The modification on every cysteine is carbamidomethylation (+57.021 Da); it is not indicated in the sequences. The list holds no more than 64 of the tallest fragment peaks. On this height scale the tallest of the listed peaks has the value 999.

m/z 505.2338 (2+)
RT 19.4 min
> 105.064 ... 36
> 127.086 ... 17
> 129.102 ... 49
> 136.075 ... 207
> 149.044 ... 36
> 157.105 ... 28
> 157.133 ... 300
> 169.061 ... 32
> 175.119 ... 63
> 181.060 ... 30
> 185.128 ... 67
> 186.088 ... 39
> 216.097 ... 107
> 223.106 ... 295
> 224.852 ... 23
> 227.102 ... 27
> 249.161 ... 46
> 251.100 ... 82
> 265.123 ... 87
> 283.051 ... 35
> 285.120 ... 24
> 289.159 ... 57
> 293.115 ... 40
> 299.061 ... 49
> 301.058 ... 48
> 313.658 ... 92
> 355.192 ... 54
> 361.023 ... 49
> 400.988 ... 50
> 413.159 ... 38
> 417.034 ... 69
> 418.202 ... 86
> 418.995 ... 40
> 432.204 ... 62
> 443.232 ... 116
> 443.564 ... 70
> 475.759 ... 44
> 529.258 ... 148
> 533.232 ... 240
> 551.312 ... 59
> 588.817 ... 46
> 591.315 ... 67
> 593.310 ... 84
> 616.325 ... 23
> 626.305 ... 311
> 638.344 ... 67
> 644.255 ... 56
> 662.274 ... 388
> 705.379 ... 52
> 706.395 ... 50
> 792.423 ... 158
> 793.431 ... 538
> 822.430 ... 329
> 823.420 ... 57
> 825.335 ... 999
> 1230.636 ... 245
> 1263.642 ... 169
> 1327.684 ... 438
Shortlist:
1. ALYEDENR: very strong
Modifications: none
Molecular formula: C42H64N12O17
Share of listed intensity explained: 35%
Bond coverage: 6 of 7
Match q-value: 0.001
Identified fragments: 136.075 immonium Y | 157.133 a2 | 175.119 y1 | 185.128 b2 | 289.159 y2 | 418.202 y3 | 533.232 y4 | 644.255 y5-18 | 662.274 y5 | 825.335 y6

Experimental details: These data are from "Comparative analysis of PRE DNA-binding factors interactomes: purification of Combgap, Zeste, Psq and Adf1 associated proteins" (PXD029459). Taxonomy: Drosophila melanogaster. Enzyme used for proteolysis: trypsin. Instrument used: Orbitrap Fusion Lumos.